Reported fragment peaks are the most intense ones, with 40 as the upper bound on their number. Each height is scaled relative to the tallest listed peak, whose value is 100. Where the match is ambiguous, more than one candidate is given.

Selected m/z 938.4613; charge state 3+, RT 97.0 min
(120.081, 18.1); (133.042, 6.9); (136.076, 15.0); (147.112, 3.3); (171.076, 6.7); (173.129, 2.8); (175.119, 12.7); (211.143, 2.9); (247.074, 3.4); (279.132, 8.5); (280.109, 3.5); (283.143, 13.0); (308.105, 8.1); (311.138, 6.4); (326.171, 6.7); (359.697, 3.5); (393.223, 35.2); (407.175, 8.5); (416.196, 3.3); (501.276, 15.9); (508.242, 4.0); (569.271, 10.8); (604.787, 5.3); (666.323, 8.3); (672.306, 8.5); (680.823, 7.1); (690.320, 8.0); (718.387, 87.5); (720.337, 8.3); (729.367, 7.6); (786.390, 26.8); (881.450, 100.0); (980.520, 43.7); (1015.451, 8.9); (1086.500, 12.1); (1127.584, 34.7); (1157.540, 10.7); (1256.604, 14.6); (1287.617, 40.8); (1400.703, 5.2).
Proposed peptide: N[Deamidated]MITGTAPLDGC[Carbamidomethyl]ILVVAANDGPMPQTR
Certainty: fairly confident
Alternatives: none
Modified residues: deamidation on N1 and carbamidomethylation on C12
Chemical formula: C118H197N33O40S3
Calculated mass: 2812.3558 Da
Explained intensity: 23%
Organism: Mus musculus
Precursor neutral mass: 2812.362 Da
Fragment assignments: 175.119 y_1+; 501.276 y_4+; 729.367 y_6+; 786.390 y_7+; 1015.451 y_9+; 508.242 y_9++; 1086.500 y_10+; 1157.540 y_11+; 1256.604 y_12+; 247.074 b_2+; 690.320 b_7+; 672.306 b_7-H2O+; 326.171 int(PLD); 133.042 immonium C(cam)

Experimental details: Species sampled: Mus musculus. Sample details: material: neural stem cell line from fetal forebrain. Proteins were cut into peptides with trypsin. Acquisition instrument: Q Exactive.